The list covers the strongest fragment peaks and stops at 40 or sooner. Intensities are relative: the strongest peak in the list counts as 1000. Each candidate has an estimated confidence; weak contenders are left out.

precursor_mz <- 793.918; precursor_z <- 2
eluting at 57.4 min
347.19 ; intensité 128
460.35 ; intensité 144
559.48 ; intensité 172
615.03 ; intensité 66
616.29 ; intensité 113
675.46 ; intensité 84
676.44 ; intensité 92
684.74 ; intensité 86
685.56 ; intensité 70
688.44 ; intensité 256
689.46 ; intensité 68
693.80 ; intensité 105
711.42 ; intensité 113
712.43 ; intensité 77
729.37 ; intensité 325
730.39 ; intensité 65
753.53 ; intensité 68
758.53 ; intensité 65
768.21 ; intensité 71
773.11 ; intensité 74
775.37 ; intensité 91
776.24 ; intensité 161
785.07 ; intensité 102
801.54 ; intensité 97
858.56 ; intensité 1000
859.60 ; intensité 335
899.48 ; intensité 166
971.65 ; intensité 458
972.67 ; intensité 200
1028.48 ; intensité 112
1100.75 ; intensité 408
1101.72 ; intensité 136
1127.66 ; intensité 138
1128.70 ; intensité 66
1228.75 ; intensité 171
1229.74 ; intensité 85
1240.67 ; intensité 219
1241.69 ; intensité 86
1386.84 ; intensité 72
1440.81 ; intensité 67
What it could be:
#1 AESAQELGLEVLAEK 99%
Modifications: none | Elemental formula: C68H115N17O26 | Calculated monoisotopic mass: 1585.8199 Da | Matched intensity: 85% | Bond coverage: 11 of 14 | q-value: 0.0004 | Order not shown by the fragments: A1-E2, S3-A4, A13-E14
Fragment matches: {"347.19": "y(3)+", "460.35": "y(4)+", "559.48": "y(5)+", "688.44": "y(6)+", "801.54": "y(7)+", "858.56": "y(8)+", "971.65": "y(9)+", "1100.75": "y(10)+", "1228.75": "y(11)+", "615.03": "y(11)++", "1386.84": "y(13)+", "693.80": "y(13)++", "616.29": "b(6)+", "729.37": "b(7)+", "899.48": "b(9)+", "1028.48": "b(10)+", "1127.66": "b(11)+", "1240.67": "b(12)+", "1440.81": "b(14)+", "711.42": "b(7)-H2O+", "785.07": "precursor-H2O++", "689.46": "y(6)+ isotope", "730.39": "b(7)+ isotope", "859.60": "y(8)+ isotope", "972.67": "y(9)+ isotope", "1101.72": "y(10)+ isotope", "1128.70": "b(11)+ isotope", "1229.74": "y(11)+ isotope", "1241.69": "b(12)+ isotope"}

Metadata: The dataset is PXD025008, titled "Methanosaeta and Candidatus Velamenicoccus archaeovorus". Metaproteomics of a methanogenic limonene-degrading enrichment culture containing Methanosaeta and the Omnitrophica (OP3) epibiont Candidatus Velamenicoccus archaeovorus, to study its predatory metabolism. Two replicate cultures were split by differential centrifugation into three cell fractions (10kS cells, 100S aggregates, 100S cells), each separated by SDS-PAGE into 10 gel slices. Sample conditions: run type: fraction series; organism: Methanosaeta and Candidatus Velamenicoccus archaeovorus (enrichment culture); material: cells; medium: methanogenic medium with limonene as carbon source; fraction: gel slice 10. For digestion, trypsin was used. Instrument and fragmentation method: LTQ Orbitrap Velos, CID. Fragment m/z values are accurate only to about 0.5.